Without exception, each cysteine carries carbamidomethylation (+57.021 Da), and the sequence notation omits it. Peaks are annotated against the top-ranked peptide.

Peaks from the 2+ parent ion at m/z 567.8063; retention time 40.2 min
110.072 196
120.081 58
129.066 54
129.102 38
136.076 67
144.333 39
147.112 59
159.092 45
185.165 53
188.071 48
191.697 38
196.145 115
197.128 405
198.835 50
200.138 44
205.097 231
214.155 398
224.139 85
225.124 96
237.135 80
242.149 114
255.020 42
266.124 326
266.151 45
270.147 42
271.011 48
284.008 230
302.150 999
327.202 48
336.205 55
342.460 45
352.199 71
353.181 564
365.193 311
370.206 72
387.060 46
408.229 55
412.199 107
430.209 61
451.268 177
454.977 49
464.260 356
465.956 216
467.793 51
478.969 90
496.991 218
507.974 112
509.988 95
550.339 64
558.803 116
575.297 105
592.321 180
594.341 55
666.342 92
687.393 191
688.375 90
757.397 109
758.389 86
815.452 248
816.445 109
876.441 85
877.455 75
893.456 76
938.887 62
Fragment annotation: 205.10 is y(1), 302.15 is y(2), 430.21 is y(3), 666.34 is y(5), 893.46 is y(7), 242.15 is b(2), 370.21 is b(3), 412.20 is y(3)-H2O, 876.44 is y(7)-NH3, 224.14 is b(2)-H2O, 225.12 is b(2)-NH3, 352.20 is b(3)-H2O, 353.18 is b(3)-NH3, 451.27 is b(4)-H2O, 550.34 is b(5)-H2O, 687.39 is b(6)-H2O, 688.38 is b(6)-NH3, 815.45 is b(7)-H2O, 816.45 is b(7)-NH3, 408.23 is b(7)-H2O 2+, 214.16 is a(2), 558.80 is parent-H2O 2+, 237.14 is int(VH), 266.12 is int(HQ), 327.20 is int(QVV), 336.21 is int(VVH), 365.19 is int(VHQ), 464.26 is int(QVVH), 110.07 is immonium H, 159.09 is immonium W
Putative peptide: QLQVVHQPW, very strong, 99%
Error: -0.1 ppm
Share of listed intensity explained: 64%
Bonds covered: 6 of 8
From protein: Uncharacterized protein C8orf34 (C8orf34, Q49A92)
Species: Homo sapiens
Precursor neutral mass: 1133.598 Da

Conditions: The sample is from Homo sapiens. Fragmented by HCD.